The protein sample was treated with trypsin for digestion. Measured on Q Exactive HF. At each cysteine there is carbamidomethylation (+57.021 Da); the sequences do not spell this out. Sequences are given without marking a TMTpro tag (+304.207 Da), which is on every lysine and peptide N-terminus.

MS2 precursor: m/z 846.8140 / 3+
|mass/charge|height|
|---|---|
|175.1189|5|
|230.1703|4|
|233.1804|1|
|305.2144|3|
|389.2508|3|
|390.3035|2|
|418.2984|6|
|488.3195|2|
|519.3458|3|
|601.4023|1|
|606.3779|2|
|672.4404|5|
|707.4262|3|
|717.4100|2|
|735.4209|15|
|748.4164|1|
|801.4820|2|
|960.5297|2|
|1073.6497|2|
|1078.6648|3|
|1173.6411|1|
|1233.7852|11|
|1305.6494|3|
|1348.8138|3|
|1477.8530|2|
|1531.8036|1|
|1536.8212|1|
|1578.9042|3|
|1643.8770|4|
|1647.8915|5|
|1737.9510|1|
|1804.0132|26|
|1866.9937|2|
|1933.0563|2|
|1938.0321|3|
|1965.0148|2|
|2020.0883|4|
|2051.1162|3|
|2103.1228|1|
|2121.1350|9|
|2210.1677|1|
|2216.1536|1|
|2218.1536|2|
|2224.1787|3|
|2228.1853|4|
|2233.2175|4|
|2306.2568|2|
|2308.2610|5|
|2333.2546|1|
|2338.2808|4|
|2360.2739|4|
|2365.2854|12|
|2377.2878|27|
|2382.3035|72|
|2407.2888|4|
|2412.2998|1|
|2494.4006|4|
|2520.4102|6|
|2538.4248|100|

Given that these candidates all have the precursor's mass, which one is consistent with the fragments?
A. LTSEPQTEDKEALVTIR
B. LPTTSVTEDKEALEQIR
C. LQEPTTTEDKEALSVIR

Choice A, LTSEPQTEDKEALVTIR.

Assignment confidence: confident
Marked peaks:
175.1189: y1
305.2144: whole tag
389.2508: y3
390.3035: a1
418.2984: b1
488.3195: y4
519.3458: b2
601.4023: y5
606.3779: b3
672.4404: y6
707.4262: a4
717.4100: b4-H2O
735.4209: b4
748.4164: DKEA internal
801.4820: y7
960.5297: b6
1233.7852: y8
1305.6494: b9
1348.8138: y9
1477.8530: y10
1578.9042: y11
1737.9510: b10
1804.0132: y13
1866.9937: b11
1933.0563: y14
1938.0321: b12
2020.0883: y15
2051.1162: b13
2103.1228: y16-H2O
2121.1350: y16
2233.2175: b15-H2O
2538.4248: prec